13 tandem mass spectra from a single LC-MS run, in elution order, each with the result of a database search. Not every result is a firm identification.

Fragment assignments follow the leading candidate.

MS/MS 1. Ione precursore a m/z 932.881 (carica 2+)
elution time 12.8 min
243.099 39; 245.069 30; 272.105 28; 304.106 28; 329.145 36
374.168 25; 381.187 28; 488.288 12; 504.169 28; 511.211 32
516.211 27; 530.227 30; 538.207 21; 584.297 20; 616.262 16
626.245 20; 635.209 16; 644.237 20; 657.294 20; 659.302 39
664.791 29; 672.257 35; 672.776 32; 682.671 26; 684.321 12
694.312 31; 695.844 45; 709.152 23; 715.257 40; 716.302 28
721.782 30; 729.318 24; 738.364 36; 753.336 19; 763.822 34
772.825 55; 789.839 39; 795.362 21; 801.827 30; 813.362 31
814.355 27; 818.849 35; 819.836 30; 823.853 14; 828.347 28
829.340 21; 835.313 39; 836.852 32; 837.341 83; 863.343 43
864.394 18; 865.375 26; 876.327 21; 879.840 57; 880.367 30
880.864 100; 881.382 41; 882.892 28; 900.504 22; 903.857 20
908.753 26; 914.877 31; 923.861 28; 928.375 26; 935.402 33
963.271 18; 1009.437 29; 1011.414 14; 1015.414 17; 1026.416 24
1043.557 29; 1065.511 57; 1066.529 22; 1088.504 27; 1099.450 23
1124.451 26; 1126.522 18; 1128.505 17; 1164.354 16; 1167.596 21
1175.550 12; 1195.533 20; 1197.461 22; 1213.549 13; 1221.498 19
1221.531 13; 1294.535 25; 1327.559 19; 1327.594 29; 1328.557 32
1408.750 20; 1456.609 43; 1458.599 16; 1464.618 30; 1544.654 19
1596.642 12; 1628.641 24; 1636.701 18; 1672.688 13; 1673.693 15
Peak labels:
* 538.207 = y5+
* 1009.437 = y9+
* 1124.451 = y10+
* 1221.498 = y11+
* 1464.618 = y13+
* 1099.450 = b10+
* 1327.559 = b12+
* 1456.609 = b13+
* 1672.688 = b15+
* 836.852 = b15++
* 880.367 = b16++
* 635.209 = y6-H2O+
* 863.343 = y8-H2O+
* 511.211 = b5-H2O+
* 626.245 = b6-H2O+
* 1195.533 = b11-NH3+
* 763.822 = b14-NH3++
* 828.347 = b15-NH3++
* 923.861 = prec-H2O++
* 1673.693 = b15+ isotope
Rank 1: EAAEQDPDKDIDESESS, firm, 99%
Mods: none
Cleavages seen: 9 of 16
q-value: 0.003
Protein's organism: Mus musculus

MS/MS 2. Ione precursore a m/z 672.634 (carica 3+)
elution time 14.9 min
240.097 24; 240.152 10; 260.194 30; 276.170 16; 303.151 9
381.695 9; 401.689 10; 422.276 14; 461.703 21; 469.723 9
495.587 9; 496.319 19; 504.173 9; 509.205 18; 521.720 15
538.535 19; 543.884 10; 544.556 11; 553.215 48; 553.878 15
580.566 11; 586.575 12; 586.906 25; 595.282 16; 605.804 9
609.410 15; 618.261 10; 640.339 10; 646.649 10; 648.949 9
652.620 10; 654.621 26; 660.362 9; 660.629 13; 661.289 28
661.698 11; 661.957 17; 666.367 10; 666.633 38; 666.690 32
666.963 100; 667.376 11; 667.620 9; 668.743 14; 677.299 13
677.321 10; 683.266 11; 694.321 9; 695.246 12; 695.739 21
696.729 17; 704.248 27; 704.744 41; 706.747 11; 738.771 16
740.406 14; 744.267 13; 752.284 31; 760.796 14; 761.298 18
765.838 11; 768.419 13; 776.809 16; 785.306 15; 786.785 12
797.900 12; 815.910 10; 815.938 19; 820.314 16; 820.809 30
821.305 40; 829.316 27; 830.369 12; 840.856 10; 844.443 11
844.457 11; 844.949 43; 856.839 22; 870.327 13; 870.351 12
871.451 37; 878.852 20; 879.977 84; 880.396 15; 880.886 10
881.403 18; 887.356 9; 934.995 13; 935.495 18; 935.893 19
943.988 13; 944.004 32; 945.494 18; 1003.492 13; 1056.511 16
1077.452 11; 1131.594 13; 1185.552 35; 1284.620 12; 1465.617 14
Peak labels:
* 260.194 = y2+
* 496.319 = y4+
* 609.410 = y5+
* 381.695 = y6++
* 461.703 = y7++
* 765.838 = y13++
* 880.396 = y15++
* 694.321 = b6+
* 704.248 = b12++
* 760.796 = b13++
* 829.316 = b14++
* 878.852 = b15++
* 240.152 = y4-NH3++
* 935.893 = y16-NH3++
* 240.097 = b2-NH3+
* 677.299 = b6-NH3+
* 1077.452 = b10-NH3+
* 695.246 = b12-H2O++
* 695.739 = b12-NH3++
* 752.284 = b13-NH3++
* 820.314 = b14-H2O++
* 820.809 = b14-NH3++
* 870.351 = b15-NH3++
* 666.633 = prec-H2O+++
* 666.963 = prec-NH3+++
* 704.744 = b12++ isotope
* 761.298 = b13++ isotope
* 821.305 = b14-NH3++ isotope
Rank 1: QQTQHAVEGDC[Carbamidomethyl]DIHVLK with a calcium ion in place of two protons (+37.947 Da); the site is not settled, good, 90%
Protein's organism: Bos taurus

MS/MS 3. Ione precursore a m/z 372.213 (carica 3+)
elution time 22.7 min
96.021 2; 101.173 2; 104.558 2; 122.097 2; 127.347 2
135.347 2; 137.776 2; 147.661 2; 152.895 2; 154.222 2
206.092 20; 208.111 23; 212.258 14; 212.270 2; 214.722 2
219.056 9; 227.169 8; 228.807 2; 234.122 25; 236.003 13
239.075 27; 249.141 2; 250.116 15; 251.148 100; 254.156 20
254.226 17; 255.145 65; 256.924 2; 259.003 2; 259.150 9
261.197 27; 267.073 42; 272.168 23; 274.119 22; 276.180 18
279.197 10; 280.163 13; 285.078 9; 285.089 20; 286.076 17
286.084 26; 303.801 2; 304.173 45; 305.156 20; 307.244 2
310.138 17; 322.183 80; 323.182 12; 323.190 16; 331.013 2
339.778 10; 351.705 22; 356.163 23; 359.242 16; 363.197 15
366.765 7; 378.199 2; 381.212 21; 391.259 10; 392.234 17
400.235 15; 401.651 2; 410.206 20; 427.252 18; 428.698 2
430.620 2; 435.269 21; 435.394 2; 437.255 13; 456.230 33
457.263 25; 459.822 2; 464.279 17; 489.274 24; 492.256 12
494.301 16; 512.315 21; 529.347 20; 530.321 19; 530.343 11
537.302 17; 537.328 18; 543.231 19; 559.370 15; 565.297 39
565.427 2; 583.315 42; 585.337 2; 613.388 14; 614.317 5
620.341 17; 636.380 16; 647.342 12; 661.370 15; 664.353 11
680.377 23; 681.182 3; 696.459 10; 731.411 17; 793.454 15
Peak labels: no ion series assigned
Rank 1: none found

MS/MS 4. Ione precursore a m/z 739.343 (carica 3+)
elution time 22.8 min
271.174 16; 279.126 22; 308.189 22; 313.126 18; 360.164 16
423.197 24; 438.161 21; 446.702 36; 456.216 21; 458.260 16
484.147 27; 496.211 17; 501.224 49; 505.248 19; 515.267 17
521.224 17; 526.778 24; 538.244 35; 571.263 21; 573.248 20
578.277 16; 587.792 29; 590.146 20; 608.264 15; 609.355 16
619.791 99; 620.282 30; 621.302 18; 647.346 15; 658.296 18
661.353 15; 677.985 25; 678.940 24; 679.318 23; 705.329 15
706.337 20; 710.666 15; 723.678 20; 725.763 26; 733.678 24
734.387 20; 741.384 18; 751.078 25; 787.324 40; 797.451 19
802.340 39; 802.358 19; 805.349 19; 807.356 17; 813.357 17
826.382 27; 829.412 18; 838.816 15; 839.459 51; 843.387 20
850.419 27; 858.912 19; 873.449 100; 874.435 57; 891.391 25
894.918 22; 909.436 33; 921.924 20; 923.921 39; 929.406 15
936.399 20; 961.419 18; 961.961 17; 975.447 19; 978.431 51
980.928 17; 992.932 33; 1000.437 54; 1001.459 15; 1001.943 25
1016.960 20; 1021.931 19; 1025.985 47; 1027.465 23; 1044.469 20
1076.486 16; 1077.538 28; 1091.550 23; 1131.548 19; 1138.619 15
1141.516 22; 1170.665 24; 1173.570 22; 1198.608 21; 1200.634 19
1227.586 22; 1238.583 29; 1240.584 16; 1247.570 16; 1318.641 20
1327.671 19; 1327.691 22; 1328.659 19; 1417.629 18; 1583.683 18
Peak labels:
* 705.329 = y7+
* 802.358 = y8+
* 1044.469 = y10+
* 1141.516 = y11+
* 571.263 = y11++
* 1238.583 = y12+
* 619.791 = y12++
* 978.431 = b8+
* 538.244 = b9++
* 1027.465 = y10-NH3+
* 587.792 = y12-CH4SO++
* 423.197 = b7-H2O++
* 961.419 = b8-NH3+
Rank 1: SPWSNKYDPPLED[Dehydrated]GAM[Oxidation]PSAR, speculative, 35%

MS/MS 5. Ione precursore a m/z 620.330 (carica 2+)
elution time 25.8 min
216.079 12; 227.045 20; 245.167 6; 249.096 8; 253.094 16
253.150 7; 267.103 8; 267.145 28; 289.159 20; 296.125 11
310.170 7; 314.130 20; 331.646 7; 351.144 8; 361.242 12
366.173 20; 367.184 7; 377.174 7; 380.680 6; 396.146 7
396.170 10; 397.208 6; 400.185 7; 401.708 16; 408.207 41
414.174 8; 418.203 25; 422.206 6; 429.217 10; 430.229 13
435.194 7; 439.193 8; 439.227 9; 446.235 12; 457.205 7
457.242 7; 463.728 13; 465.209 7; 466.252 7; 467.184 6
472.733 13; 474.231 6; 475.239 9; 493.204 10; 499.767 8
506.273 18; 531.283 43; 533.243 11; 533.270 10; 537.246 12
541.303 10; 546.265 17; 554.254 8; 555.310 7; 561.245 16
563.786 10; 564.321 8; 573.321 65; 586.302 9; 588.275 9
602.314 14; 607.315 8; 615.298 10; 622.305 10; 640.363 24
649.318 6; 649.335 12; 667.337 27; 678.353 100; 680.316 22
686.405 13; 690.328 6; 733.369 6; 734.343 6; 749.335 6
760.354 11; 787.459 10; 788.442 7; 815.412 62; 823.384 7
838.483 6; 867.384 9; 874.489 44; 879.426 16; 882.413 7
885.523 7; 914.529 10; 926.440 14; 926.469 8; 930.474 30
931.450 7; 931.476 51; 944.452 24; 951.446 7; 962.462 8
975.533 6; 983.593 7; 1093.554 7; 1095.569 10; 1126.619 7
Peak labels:
* 361.242 = y3+
* 573.321 = y5+
* 686.405 = y6+
* 787.459 = y7+
* 874.489 = y8+
* 506.273 = y9++
* 563.786 = y10++
* 366.173 = b3+
* 554.254 = b5+
* 667.337 = b6+
* 879.426 = b8+
* 1093.554 = b10+
* 555.310 = y5-H2O+
* 435.194 = b4-H2O+
* 649.335 = b6-H2O+
* 962.462 = b9-H2O+
Rank 1: LDHSTLPDTLK, firm, 99%
Mods: none
Cleavages seen: 8 of 10
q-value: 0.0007
Protein's organism: Mus musculus

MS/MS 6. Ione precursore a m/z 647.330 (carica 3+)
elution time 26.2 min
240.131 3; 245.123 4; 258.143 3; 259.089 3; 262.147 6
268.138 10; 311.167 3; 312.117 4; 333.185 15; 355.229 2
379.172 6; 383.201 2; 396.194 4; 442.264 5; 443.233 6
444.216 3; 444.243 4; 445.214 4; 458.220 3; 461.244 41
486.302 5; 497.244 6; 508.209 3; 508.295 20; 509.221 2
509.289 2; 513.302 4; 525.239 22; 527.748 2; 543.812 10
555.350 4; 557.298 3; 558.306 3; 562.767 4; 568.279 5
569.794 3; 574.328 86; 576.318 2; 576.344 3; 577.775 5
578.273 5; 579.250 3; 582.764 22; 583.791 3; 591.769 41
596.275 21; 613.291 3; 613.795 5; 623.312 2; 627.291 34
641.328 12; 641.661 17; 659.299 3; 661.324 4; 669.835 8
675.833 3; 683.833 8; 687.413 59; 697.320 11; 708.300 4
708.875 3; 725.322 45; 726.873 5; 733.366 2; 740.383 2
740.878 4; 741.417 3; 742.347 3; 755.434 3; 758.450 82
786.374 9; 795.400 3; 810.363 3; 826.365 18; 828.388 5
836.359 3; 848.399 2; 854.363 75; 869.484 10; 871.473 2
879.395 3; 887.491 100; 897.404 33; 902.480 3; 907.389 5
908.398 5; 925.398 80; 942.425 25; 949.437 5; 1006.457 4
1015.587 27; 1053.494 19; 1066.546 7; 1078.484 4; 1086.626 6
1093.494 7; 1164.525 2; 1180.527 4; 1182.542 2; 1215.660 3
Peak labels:
* 262.147 = y2+
* 333.185 = y3+
* 461.244 = y4+
* 574.328 = y5+
* 687.413 = y6+
* 758.450 = y7+
* 887.491 = y8+
* 444.243 = y8++
* 1015.587 = y9+
* 508.295 = y9++
* 1086.626 = y10+
* 543.812 = y10++
* 1215.660 = y11+
* 268.138 = b2+
* 396.194 = b3+
* 525.239 = b4+
* 596.275 = b5+
* 725.322 = b6+
* 854.363 = b7+
* 925.398 = b8+
* 1053.494 = b9+
* 1182.542 = b10+
* 591.769 = b10++
* 627.291 = b11++
* 683.833 = b12++
* 740.383 = b13++
* 245.123 = y2-NH3+
* 443.233 = y4-H2O+
* 444.216 = y4-NH3+
* 557.298 = y5-NH3+
* 741.417 = y7-NH3+
* 869.484 = y8-H2O+
* 379.172 = b3-NH3+
* 508.209 = b4-NH3+
* 578.273 = b5-H2O+
* 579.250 = b5-NH3+
* 708.300 = b6-NH3+
* 836.359 = b7-H2O+
* 907.389 = b8-H2O+
* 1164.525 = b10-H2O+
* 582.764 = b10-H2O++
* 795.400 = b14-H2O++
* 497.244 = a4+
* 568.279 = a5+
* 697.320 = a6+
* 826.365 = a7+
* 897.404 = a8+
* 641.328 = prec-H2O+++
* 641.661 = prec-NH3+++
* 258.143 = internal KE
* 259.089 = internal EE
* 442.264 = internal KEAL
* 458.220 = internal EEAK
* 740.878 = b13++ isotope
* 908.398 = b8-H2O+ isotope
Rank 1: [Glu->pyro-Glu]-ERQEAEEAKEALLQASR, fair, 70%

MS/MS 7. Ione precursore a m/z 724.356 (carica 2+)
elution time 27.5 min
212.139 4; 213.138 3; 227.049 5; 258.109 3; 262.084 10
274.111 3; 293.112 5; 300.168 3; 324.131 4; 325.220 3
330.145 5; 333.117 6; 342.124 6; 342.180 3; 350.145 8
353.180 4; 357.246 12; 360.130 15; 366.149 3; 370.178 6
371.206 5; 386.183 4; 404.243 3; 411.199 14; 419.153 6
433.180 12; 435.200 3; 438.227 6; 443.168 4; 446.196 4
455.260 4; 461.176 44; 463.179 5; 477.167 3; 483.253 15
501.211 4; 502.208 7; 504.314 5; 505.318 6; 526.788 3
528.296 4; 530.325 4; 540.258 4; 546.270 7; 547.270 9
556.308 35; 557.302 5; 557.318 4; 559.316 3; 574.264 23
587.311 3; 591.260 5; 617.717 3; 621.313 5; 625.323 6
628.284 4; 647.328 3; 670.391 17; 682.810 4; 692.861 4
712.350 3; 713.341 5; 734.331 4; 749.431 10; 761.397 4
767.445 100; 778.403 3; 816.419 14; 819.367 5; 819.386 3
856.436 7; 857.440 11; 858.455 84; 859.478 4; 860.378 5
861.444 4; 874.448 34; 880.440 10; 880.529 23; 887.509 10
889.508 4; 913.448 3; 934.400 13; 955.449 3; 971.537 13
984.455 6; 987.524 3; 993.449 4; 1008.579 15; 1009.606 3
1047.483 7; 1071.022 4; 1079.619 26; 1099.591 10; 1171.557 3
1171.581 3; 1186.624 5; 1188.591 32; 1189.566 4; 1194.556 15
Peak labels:
* 357.246 = y3+
* 504.314 = y4+
* 761.397 = y6+
* 874.448 = y7+
* 987.524 = y8+
* 1186.624 = y10+
* 262.084 = b2+
* 333.117 = b3+
* 461.176 = b4+
* 574.264 = b5+
* 647.328 = y5-NH3+
* 443.168 = b4-H2O+
* 433.180 = a4+
* 546.270 = a5+
Rank 1: TC[Carbamidomethyl]AQLP[Oxidation]PC[Carbamidomethyl]FPIK, fair, 75%

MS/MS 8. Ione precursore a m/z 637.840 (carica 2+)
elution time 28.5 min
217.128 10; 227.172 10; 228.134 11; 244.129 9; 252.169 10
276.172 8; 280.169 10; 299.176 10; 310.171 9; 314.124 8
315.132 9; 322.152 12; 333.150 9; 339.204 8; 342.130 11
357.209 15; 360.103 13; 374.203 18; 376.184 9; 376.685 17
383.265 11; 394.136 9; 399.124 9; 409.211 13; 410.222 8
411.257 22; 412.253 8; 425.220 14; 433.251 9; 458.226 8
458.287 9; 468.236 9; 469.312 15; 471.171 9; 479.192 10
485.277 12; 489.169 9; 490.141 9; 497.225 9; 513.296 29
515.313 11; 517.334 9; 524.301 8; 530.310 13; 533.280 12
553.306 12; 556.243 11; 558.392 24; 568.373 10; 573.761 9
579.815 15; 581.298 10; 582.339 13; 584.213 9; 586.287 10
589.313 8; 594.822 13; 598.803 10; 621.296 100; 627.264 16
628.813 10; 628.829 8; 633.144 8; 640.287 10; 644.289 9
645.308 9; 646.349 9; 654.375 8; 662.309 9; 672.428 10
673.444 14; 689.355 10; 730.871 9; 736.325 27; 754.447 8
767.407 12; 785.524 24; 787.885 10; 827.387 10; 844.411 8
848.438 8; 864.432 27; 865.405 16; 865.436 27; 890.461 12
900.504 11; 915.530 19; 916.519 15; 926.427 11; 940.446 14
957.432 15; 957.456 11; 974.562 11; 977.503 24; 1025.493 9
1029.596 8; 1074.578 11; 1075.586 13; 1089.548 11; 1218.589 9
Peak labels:
* 621.296 = y5+
* 736.325 = y6+
* 864.432 = y7+
* 977.503 = y8+
* 411.257 = b4+
* 654.375 = b6+
* 280.169 = b3-H2O+
* 848.438 = b8-H2O+
* 425.220 = b8-NH3++
* 468.236 = b9-H2O++
* 383.265 = a4+
* 628.829 = prec-H2O++
* 357.209 = internal LKD
* 865.436 = y7+ isotope
Rank 1: SPLLKDPDSFR, fair, 70%

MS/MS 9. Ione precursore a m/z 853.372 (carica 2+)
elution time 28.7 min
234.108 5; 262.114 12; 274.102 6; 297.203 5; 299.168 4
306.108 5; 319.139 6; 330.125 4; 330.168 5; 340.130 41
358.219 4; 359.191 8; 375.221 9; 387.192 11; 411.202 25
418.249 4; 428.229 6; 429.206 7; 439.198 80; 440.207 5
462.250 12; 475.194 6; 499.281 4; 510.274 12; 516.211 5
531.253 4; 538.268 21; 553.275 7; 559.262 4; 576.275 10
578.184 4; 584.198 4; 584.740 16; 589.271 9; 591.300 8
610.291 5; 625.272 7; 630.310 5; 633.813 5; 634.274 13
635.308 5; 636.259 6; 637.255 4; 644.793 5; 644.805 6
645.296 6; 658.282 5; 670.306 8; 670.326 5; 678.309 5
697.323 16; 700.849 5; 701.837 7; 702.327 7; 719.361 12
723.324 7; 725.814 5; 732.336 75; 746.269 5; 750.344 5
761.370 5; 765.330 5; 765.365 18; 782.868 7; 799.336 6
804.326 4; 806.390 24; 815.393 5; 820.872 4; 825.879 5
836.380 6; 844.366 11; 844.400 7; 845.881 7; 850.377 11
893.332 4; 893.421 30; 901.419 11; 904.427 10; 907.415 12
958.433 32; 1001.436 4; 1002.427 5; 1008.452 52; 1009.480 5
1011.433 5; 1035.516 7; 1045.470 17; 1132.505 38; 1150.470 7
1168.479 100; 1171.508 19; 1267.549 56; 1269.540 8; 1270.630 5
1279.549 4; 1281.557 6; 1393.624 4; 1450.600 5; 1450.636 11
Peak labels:
* 375.221 = y3+
* 462.250 = y4+
* 591.300 = y5+
* 719.361 = y6+
* 806.390 = y7+
* 893.421 = y8+
* 1008.452 = y9+
* 1168.479 = y10+
* 584.740 = y10++
* 1267.549 = y11+
* 634.274 = y11++
* 732.336 = y13++
* 340.130 = b3+
* 439.198 = b4+
* 538.268 = b5+
* 702.327 = y6-NH3+
* 1150.470 = y10-H2O+
* 625.272 = y11-H2O++
* 723.324 = y13-H2O++
* 411.202 = a4+
* 510.274 = a5+
* 844.366 = prec-H2O++
* 658.282 = internal PVVC[Carbamidomethyl]DS
Rank 1: C[Pyro-carbamidomethyl]VPVVC[Carbamidomethyl]DSSQESEVK, fair, 75%

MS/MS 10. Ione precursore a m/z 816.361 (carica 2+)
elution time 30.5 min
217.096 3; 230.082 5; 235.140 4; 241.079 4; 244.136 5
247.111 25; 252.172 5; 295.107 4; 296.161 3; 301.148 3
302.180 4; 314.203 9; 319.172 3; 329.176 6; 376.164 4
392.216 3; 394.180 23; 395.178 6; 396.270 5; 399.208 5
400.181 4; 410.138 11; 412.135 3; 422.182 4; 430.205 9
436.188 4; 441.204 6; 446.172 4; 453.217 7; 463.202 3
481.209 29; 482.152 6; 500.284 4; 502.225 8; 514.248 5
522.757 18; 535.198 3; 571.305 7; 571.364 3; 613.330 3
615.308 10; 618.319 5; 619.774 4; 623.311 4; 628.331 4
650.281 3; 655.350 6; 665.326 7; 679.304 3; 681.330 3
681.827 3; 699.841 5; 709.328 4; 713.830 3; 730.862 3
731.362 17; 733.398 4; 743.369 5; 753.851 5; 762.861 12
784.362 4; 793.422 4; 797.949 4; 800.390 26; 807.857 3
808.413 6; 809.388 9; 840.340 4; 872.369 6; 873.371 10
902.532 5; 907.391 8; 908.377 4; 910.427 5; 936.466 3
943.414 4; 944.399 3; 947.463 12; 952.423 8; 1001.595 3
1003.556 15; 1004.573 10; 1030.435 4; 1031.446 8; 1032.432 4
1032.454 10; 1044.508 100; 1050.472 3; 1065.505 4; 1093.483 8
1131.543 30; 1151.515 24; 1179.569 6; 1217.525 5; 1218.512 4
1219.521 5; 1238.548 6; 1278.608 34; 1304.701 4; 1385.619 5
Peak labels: no ion series assigned
Rank 1: unassigned

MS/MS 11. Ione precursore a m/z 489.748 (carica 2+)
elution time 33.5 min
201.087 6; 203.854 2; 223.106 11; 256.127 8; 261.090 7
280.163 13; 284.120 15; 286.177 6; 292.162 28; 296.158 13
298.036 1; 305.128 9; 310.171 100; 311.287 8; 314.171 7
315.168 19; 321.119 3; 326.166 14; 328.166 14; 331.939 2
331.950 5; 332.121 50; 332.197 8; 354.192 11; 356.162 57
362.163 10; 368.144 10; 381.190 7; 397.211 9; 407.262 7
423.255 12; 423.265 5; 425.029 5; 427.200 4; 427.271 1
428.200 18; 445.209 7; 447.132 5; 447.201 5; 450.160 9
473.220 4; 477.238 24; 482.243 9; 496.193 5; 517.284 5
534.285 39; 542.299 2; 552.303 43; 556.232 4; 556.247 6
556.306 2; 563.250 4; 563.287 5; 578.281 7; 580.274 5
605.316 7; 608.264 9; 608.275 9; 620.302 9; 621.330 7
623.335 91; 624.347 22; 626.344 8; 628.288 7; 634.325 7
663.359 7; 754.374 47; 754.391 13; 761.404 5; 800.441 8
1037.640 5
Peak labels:
* 310.171 = y2+
* 423.265 = y3+
* 552.303 = y4+
* 623.335 = y5+
* 754.374 = y6+
* 356.162 = b3+
* 427.200 = b4+
* 556.247 = b5+
* 292.162 = y2-H2O+
* 534.285 = y4-H2O+
* 328.166 = a3+
* 201.087 = internal AE
* 296.158 = internal AEI-H2O
* 314.171 = internal AEI
* 445.209 = internal IMAE
Rank 1: [Glu->pyro-Glu]-EIMAEIYK, fair, 75%

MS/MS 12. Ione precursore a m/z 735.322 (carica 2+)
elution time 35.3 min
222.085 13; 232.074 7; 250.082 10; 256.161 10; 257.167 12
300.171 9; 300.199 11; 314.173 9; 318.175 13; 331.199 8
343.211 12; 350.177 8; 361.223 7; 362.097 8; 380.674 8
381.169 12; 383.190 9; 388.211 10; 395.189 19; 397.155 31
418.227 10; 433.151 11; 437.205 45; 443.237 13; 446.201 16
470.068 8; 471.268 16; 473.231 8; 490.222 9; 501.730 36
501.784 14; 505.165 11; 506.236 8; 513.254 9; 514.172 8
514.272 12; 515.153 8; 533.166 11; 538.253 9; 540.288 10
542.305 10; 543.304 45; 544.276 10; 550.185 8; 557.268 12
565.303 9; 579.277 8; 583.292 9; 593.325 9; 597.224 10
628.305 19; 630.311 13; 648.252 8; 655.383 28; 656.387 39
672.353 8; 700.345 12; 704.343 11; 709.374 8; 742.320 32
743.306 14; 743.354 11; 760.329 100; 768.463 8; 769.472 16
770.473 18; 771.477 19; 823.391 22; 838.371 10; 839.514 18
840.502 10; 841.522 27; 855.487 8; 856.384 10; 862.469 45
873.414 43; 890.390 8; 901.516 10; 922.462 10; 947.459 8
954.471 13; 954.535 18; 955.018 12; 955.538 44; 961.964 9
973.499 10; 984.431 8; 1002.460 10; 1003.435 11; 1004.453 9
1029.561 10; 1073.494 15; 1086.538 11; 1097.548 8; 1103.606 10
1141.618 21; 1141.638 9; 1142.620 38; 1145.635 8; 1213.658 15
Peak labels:
* 397.155 = y3+
* 597.224 = y5+
* 823.391 = y7+
* 550.185 = b5+
* 760.329 = b7+
* 873.414 = b8+
* 1002.460 = b9+
* 1073.494 = b10+
* 533.166 = b5-NH3+
* 742.320 = b7-H2O+
* 743.306 = b7-NH3+
* 856.384 = b8-NH3+
* 984.431 = b9-H2O+
* 314.173 = internal LEA
Rank 1: QC[Carbamidomethyl]SSSPLLEAC[Carbamidomethyl]AF, firm, 99%
Mods: carbamidomethylation on C2 and carbamidomethylation on C11
Cleavages seen: 6 of 12
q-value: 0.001
Protein's organism: Mus musculus

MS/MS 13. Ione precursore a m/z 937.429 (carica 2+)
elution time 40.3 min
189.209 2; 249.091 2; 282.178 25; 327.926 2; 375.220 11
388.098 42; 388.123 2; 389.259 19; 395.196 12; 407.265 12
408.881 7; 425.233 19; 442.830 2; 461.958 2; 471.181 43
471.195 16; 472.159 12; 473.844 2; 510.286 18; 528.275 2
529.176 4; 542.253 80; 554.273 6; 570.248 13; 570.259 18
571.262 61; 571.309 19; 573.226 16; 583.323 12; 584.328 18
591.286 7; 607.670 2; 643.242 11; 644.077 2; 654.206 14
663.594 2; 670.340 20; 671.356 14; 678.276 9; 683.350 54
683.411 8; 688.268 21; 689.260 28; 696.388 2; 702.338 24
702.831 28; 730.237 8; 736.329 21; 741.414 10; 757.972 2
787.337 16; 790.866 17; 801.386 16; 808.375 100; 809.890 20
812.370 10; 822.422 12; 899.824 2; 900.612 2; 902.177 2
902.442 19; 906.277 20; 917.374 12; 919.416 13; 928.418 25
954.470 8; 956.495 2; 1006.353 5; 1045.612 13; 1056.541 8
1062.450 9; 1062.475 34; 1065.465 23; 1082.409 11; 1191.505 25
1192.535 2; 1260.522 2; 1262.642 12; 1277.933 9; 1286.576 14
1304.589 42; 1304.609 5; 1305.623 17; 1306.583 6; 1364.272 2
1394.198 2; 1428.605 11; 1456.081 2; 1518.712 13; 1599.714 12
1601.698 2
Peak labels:
* 375.220 = y3+
* 583.323 = y5+
* 670.340 = y6+
* 801.386 = y7+
* 902.442 = y8+
* 1062.475 = y9+
* 1191.505 = y10+
* 1304.589 = y11+
* 702.338 = y12++
* 1518.712 = y13+
* 808.375 = y14++
* 471.181 = b4+
* 570.259 = b5+
* 683.350 = b6+
* 812.370 = b7+
* 1428.605 = b12+
* 1286.576 = y11-H2O+
* 928.418 = prec-H2O++
Rank 1: [Glu->pyro-Glu]-EFPDVLEC[Carbamidomethyl]TMSHAVEK, fair, 75%

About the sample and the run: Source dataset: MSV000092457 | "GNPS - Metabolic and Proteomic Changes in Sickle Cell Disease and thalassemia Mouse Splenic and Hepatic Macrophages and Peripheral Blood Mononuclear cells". Species: Mus musculus. The study asks how macrophage metabolism and proteome are reprogrammed in two mouse models of beta-globin disorders: Berkeley sickle cell mice (Berk-ss) and beta-thalassemia mice (Hbbth3/+). Both are compared with background C57BL6/J mice. Spleen macrophages, liver macrophages and peripheral blood mononuclear cells were profiled by metabolomics and proteomics. The sample: material: spleen macrophages; health: beta-thalassemia; genotype: Hbbth3/+ (heterozygous beta1/beta2 globin deletion). For digestion, trypsin was used. Instrument of acquisition: timsTOF Pro 2.